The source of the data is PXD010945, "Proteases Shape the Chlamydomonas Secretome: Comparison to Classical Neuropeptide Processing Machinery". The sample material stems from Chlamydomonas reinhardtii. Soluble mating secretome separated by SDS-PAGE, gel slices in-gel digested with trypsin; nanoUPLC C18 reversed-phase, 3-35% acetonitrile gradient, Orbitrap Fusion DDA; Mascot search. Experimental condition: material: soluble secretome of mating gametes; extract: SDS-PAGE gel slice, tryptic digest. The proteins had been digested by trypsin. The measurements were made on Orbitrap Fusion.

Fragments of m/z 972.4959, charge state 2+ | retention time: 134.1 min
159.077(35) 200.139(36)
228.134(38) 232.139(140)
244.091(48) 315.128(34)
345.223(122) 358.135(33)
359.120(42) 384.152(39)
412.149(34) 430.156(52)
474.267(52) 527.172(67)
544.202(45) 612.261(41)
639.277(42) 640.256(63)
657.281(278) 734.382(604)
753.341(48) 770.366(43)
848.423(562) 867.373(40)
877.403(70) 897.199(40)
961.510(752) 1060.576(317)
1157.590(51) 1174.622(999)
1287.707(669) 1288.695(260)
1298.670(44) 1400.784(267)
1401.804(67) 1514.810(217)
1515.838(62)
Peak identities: 159.077 -> a2 | 200.139 -> internal-NL-CO | 228.134 -> internal-NL | 232.139 -> y2 | 244.091 -> internal-ADG | 315.128 -> internal-ADGA | 345.223 -> y3 | 358.135 -> internal-DGAN | 359.120 -> b4 | 412.149 -> b5-H2O | 430.156 -> b5 | 474.267 -> y4 | 527.172 -> b6-NH3 | 544.202 -> b6 | 639.277 -> b7-H2O | 640.256 -> b7-NH3 | 657.281 -> b7 | 734.382 -> y6 | 753.341 -> b8-NH3 | 770.366 -> b8 | 848.423 -> y7 | 867.373 -> b9-NH3 | 961.510 -> y8 | 1060.576 -> y9 | 1157.590 -> y10-NH3 | 1174.622 -> y10 | 1287.707 -> y11 | 1400.784 -> y12
Suggested sequence: DADGANLLNVINPYELGR
Certainty: 0.99
PTMs: none; Molecular formula: C84H134N24O29; Error: +1.2 ppm; Intensity explained: 87%; Bonds covered: 12 of 17; Neutral mass: 1942.977 Da; Order taken from the database: D1-G4, P13-Y14, G17-R18